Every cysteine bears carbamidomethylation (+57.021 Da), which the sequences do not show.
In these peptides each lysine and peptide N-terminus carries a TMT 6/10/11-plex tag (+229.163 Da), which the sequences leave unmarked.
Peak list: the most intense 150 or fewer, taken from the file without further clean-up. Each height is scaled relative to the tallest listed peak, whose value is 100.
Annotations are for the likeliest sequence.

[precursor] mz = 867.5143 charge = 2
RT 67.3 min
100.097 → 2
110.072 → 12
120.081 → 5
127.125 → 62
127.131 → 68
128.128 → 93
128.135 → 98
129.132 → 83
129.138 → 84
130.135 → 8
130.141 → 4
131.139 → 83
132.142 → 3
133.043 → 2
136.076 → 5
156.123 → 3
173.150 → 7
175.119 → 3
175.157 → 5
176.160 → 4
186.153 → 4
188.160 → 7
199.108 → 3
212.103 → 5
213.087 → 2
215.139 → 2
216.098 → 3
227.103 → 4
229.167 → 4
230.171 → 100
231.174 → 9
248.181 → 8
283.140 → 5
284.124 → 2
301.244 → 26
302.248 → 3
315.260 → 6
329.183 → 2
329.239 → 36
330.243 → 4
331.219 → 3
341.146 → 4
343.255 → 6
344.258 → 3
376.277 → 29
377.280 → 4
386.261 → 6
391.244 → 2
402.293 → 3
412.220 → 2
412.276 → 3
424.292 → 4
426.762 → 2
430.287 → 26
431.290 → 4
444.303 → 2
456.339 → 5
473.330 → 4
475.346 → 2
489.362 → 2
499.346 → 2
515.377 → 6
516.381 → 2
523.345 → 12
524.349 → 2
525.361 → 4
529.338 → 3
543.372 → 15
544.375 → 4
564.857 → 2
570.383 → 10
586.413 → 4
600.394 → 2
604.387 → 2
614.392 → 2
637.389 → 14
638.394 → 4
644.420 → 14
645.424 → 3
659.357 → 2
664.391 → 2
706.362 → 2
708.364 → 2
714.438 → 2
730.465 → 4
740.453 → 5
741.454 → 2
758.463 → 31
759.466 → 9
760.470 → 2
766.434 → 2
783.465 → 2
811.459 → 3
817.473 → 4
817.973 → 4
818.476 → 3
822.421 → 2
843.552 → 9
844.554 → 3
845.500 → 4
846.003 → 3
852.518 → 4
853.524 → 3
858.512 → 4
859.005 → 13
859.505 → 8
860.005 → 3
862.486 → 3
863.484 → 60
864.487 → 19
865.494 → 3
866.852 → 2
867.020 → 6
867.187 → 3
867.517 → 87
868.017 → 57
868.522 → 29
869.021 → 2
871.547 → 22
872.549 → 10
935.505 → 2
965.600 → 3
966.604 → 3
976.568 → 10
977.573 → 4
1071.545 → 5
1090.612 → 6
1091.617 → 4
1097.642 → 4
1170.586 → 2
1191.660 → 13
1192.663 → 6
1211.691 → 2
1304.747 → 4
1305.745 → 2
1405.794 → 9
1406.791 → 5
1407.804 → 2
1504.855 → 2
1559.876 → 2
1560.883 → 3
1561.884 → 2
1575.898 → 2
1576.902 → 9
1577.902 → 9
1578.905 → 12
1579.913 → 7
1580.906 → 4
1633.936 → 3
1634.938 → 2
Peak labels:
m/z 376.277: y1 +K
m/z 523.345: y2 +F
m/z 637.389: y3 +N
m/z 766.434: y4 +E
m/z 863.484: y5 +P
m/z 976.568: y6 +L
m/z 1090.612: y7 +N
m/z 1191.660: y8 +T
m/z 1304.747: y9 +I
m/z 1405.794: y10 +T
m/z 329.239: b1 +V
m/z 430.287: b2 +T
m/z 543.372: b3 +I
m/z 644.420: b4 +T
m/z 758.463: b5 +N
m/z 871.547: b6 +L
m/z 1097.642: b8 +PE
m/z 1211.691: b9 +N
m/z 412.276: b2-18
m/z 525.361: b3-18
m/z 740.453: b5-18
m/z 301.244: a1
m/z 402.293: a2
m/z 515.377: a3
m/z 730.465: a5
m/z 843.552: a6
m/z 858.512: parent-18(2+)
m/z 859.005: parent-17(2+)
m/z 867.517: parent(2+)
m/z 199.108: internal-PE-28
m/z 215.139: internal-TI
m/z 216.098: internal-TN
m/z 227.103: internal-PE
m/z 329.183: internal-ITN
m/z 341.146: internal-PEN
m/z 120.081: imm F
m/z 230.171: intact tag
m/z 127.125: reporter ion
m/z 127.131: reporter ion
m/z 128.128: reporter ion
m/z 128.135: reporter ion
m/z 129.132: reporter ion
m/z 129.138: reporter ion
m/z 130.135: reporter ion
m/z 130.141: reporter ion
m/z 131.139: reporter ion
m/z 132.142: reporter ion 13C
m/z 231.174: intact tag 13C
m/z 302.248: a1 13C
m/z 330.243: b1 13C
m/z 377.280: y1 13C
m/z 431.290: b2 13C
m/z 516.381: a3 13C
m/z 524.349: y2 13C
m/z 544.375: b3 13C
m/z 638.394: y3 13C
m/z 645.424: b4 13C
m/z 741.454: b5-18 13C
m/z 759.466: b5 13C
m/z 760.470: b5 13C2
m/z 844.554: a6 13C
m/z 859.505: parent-17(2+) 13C
m/z 860.005: parent-17(2+) 13C2
m/z 864.487: y5 13C
m/z 865.494: y5 13C2
m/z 868.017: parent(2+) 13C
m/z 868.522: parent(2+) 13C2
m/z 869.021: parent(2+) 13C3
m/z 872.549: b6 13C
m/z 977.573: y6 13C
m/z 1091.617: y7 13C
m/z 1192.663: y8 13C
m/z 1305.745: y9 13C
m/z 1406.791: y10 13C
m/z 1407.804: y10 13C2
Peptide matches: {"VTITNLPENFK": "99%"}
PTMs: only the fixed ones; Elemental formula: C74[13C]8H134N16[15N]2O22; Cleavages seen: 10 of 10; Protein match: Glutamine--tRNA ligase (QARS1, A0A669EGU5); Protein's organism: Oreochromis niloticus

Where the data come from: Taxonomy: Oreochromis niloticus niloticus. Experimental condition: fraction: 5. The digestion used trypsin. Spectra from Q Exactive, fragmentation method HCD.